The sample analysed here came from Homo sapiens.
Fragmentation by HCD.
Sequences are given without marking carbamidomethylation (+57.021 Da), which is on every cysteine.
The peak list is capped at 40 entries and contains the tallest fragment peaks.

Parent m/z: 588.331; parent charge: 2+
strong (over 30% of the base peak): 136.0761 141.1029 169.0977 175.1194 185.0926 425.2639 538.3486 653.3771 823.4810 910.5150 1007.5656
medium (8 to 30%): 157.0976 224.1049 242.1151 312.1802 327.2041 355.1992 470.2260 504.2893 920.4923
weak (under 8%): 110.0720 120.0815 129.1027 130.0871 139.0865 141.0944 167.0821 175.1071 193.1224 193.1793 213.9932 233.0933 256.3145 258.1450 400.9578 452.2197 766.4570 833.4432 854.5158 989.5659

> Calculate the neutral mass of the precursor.
Computed: 1174.647 Da. Method: (m/z − 1.00728) × 2.

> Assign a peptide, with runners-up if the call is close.
PAPSGLDLLHR
Confidence in the match: 99%
Alternatives: none

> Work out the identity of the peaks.
y8 910.5150; y4 538.3486; y7 823.4810; y9 1007.5656; y5 653.3771; a2 141.1029; y1 175.1194; b2 169.0977; y3 425.2639; internal PS 185.0926; y2 312.1802; internal PSG 242.1151; internal PS-CO 157.0976; y9 2+ 504.2893; internal PSGLD 470.2260; internal PSG-H2O 224.1049; internal PSGL 355.1992; y6 766.4570; y9-H2O 989.5659; imm H 110.0720; internal PS-H2O 167.0821; internal SGL 258.1450

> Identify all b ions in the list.
b2.

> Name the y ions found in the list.
y1, y2, y3, y4, y5, y6, y7, y8 and y9.

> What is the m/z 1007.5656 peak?
The annotation at m/z 1007.5656 is y9, which stands for the last 9 residues (PSGLDLLHR), charge 1+.